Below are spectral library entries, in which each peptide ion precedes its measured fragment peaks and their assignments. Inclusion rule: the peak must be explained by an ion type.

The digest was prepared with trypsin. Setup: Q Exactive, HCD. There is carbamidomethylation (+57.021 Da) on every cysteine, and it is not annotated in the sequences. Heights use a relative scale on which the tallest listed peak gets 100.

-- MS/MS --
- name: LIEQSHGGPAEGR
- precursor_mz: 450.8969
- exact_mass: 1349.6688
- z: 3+
mz | Relative [%] | Annotation
----- | ----- | -----
199.180 | 100 | a2
553.752 | 77 | y11-H2O++
175.119 | 73 | y1
562.758 | 72 | y11++
643.315 | 52 | y7
619.300 | 47 | y12++
390.690 | 30 | y8++
232.140 | 29 | y2
434.208 | 19 | y9++
110.072 | 18 | imm. H
489.727 | 16 | y10-NH3++
227.175 | 16 | b2
867.409 | 14 | y9
586.297 | 14 | y6
258.108 | 12 | EQ internal
780.379 | 12 | y8
498.238 | 11 | y10++
187.071 | 10 | EG internal
529.273 | 10 | y5
158.093 | 7 | y1-NH3
240.099 | 7 | EQ-H2O internal
102.056 | 7 | imm. E
361.185 | 7 | y3
243.134 | 6 | IE internal
371.195 | 6 | IEQ internal
101.071 | 3 | imm. Q
169.097 | 3 | PA internal
225.100 | 3 | SH internal
112.088 | 3 | imm. R-NH3
215.139 | 3 | IE-CO internal
425.203 | 3 | y9-H2O++
141.103 | 2 | PA-CO internal
482.200 | 2 | EQSH internal
Reliability: 99%

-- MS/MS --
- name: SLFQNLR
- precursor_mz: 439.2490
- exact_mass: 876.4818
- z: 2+
mz | Relative [%] | Annotation
----- | ----- | -----
173.129 | 100 | a2
677.373 | 64 | y5
120.081 | 37 | imm. F
86.097 | 30 | imm. L/I
530.304 | 26 | y4
201.123 | 25 | b2
402.246 | 16 | y3
339.190 | 15 | y5++
175.119 | 9 | y1
330.677 | 5 | y5-NH3++
276.134 | 5 | FQ internal
513.278 | 4 | y4-NH3
288.203 | 3 | y2
87.056 | 3 | imm. N
660.344 | 3 | y5-NH3
512.295 | 2 | y4-H2O
101.071 | 2 | imm. Q
390.177 | 2 | FQN internal
84.045 | 1 | imm. Q-NH3
385.218 | 1 | y3-NH3
Reliability: 99%

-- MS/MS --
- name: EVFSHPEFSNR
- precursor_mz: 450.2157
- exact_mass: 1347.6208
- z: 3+
mz | Relative [%] | Annotation
----- | ----- | -----
749.358 | 100 | y6
120.081 | 89 | imm. F
110.072 | 38 | imm. H
560.763 | 35 | y9++
201.123 | 34 | a2
487.227 | 26 | b8++
175.119 | 23 | y1
443.713 | 23 | y7++
375.182 | 18 | y6++
372.164 | 17 | FSH internal
354.156 | 16 | FSH-H2O internal
523.262 | 15 | y4
253.129 | 10 | y4-H2O++
102.055 | 10 | a1
434.706 | 9 | y7-H2O++
211.107 | 8 | b2-H2O
374.179 | 8 | y9+++
652.304 | 6 | y5
551.760 | 6 | y9-H2O++
229.117 | 6 | b2
158.093 | 6 | y1-NH3
Reliability: 99%